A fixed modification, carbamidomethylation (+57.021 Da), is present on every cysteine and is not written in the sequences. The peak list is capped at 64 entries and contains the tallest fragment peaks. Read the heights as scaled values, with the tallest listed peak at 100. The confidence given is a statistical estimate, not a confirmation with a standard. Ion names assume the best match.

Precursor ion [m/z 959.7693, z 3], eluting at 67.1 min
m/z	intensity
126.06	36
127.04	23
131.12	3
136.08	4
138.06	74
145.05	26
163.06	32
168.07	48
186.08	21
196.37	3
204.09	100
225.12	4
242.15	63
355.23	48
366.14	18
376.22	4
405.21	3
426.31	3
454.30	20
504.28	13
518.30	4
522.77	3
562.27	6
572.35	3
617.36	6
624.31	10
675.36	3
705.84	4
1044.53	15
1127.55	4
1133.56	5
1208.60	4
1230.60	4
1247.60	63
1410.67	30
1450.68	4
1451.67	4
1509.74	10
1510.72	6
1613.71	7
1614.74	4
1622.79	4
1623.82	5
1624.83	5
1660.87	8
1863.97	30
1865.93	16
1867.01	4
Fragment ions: 136.08: Y immonium, 138.06: ox HexNAc fragment, 168.07: ox HexNAc-2H2O, 186.08: ox HexNAc-H2O, 204.09: ox HexNAc, 225.12: b2-17, 242.15: b2, 355.23: b3, 366.14: ox HexHexNAc, 376.22: internal-IVY, 426.31: a4, 454.30: b4, 504.28: internal-QIVY, 522.77: y10^2+, 562.27: y5, 617.36: b5, 675.36: y6, 1044.53: y10, 1660.87: Y0, 1863.97: Y1
Leading candidate: IQIVYPN(+1216.42)GTLAMNAR, very likely
Elemental formula: C119H197N23O56S; Mass error: -4.7 ppm; Observed mass: 2876.286 Da

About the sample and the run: Biological source: Solanum lycopersicum. Experimental condition: strain: Micro-Tom; material: stamens from 10 mm floral buds. Proteolysis: trypsin. Data were collected on Q Exactive.